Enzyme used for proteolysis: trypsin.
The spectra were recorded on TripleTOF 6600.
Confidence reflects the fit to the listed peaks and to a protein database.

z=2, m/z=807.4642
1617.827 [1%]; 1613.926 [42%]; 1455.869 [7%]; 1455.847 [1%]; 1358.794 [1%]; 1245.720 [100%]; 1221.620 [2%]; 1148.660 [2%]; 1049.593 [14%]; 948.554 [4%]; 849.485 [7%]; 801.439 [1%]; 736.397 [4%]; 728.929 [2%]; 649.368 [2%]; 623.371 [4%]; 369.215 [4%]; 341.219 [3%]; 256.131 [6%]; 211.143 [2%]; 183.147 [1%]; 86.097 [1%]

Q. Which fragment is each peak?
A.
- 86.097: imm L/I
- 183.147: int PI-CO
- 211.143: int PI
- 256.131: b(3)
- 341.219: a(4)
- 369.215: b(4)
- 623.371: y(13)^2
- 649.368: y(7)
- 736.397: y(8)
- 849.485: y(9)
- 948.554: y(10)
- 1049.593: y(11)
- 1148.660: y(12)
- 1245.720: y(13)
- 1358.794: y(14)
- 1455.847: y(15)
- 1613.926: precursor

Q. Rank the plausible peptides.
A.
1. SAPIPVTVLSGFLGAGK, firm, 99%

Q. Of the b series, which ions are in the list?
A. b3 and b4.